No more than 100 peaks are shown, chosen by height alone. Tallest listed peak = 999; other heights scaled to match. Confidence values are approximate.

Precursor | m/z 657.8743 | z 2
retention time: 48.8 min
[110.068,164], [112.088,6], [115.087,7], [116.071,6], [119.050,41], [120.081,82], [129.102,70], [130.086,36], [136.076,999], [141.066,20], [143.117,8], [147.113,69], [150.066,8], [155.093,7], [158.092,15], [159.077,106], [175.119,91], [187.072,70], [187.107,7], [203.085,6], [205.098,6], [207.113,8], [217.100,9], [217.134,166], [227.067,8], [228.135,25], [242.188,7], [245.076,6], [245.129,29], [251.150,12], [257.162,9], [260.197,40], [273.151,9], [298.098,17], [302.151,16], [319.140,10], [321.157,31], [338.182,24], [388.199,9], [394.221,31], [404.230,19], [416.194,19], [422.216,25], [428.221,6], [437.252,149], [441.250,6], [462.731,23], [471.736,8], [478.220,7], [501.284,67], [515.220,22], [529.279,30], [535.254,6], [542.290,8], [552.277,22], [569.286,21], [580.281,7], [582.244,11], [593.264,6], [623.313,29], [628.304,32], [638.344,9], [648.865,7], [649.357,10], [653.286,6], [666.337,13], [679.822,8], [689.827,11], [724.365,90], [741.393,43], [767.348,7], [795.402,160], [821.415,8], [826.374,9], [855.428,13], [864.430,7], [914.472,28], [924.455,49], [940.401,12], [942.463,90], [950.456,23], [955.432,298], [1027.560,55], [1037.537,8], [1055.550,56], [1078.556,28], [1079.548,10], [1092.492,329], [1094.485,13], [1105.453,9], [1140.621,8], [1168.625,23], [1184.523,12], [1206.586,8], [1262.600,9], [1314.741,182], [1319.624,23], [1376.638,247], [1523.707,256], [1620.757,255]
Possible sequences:
1) NREDLLNSILK, very likely, 90%
Modifications: none
Elemental formula: C56H99N17O19
Error: +2.8 ppm
Intensity explained: 19%
Cleavages seen: 7 of 10
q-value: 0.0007
Source protein: DNA-binding protein/PTS system, IIA component (TPE_1663, S5ZV71)
Protein positions: 106-116
Order not fixed by the main ion series: N1-D4
Fragment assignments: p (1314.741), b8 (942.463), b6-NH3 (724.365), y1-H2O (129.102), y1 (147.113), b9 (1055.550), y9-NH3 (1027.560), b8-H2O (924.455), b6 (741.393), y2 (260.197), y1-NH3 (130.086), b5 (628.304), a8 (914.472), b10 (1168.625), b8-H2O^2 (462.731), b4 (515.220), b7 (855.428), p-NH3^2 (649.357), b8^2 (471.736), b9-H2O (1037.537), p-H2O^2 (648.865), y2-H2O (242.188), Imm-R-NH3 (112.088), b7^2 (428.221)
Probably co-isolated: DAYPFGGGLHC[+57.0215]ATADVYR [z=3] - y1 (175.119), b2 (187.072), y2 (338.182), y3 (437.252), y4 (552.277), y5 (623.313), y7 (795.402), y8 (955.432), y9 (1092.492), y11 (1262.600), y13 (1376.638), y14 (1523.707), y15 (1620.757)

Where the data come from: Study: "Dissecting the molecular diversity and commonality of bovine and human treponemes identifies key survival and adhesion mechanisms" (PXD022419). Sample conditions: organism: Treponema pedis; material: cell pellet. For digestion, trypsin was used. Acquired on Q Exactive.